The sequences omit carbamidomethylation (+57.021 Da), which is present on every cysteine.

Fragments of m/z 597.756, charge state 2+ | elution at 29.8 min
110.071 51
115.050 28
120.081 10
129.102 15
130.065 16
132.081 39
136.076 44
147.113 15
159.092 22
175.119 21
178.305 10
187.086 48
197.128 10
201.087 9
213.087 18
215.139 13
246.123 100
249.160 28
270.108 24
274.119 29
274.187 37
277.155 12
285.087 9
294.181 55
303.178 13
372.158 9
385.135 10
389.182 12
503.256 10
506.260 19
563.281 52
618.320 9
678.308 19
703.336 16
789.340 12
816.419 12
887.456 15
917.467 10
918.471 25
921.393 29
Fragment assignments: 246.123 = a2; 294.181 = y2; 563.281 = y5; 274.119 = b2; 921.393 = y8; 270.108 = int DGP; 159.092 = immonium W; 506.260 = y4; 678.308 = y6; 129.102 = y1-18; 147.113 = y1; 789.340 = y7-17; 277.155 = y2-17; 385.135 = int DGPD; 120.081 = immonium F
Best hit: SWDQDGPDFK
Posterior probability: 0.99
Modified residues: none; Observed mass: 1193.497 Da; Termini: one end was not made by the enzyme

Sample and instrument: Derived from Scylla paramamosain. Label-free proteomics of mud crab gills to study responses to low (5 ppt) and high (33 ppt) salinity compared with 25 ppt control, after 6 hours and 10 days of exposure. Three individuals per group were sampled. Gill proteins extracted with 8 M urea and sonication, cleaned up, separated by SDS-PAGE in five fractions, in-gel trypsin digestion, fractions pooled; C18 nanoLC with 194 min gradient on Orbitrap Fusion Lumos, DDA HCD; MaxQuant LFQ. Cleaved with trypsin. Instrument = Orbitrap Fusion Lumos; fragmentation = HCD.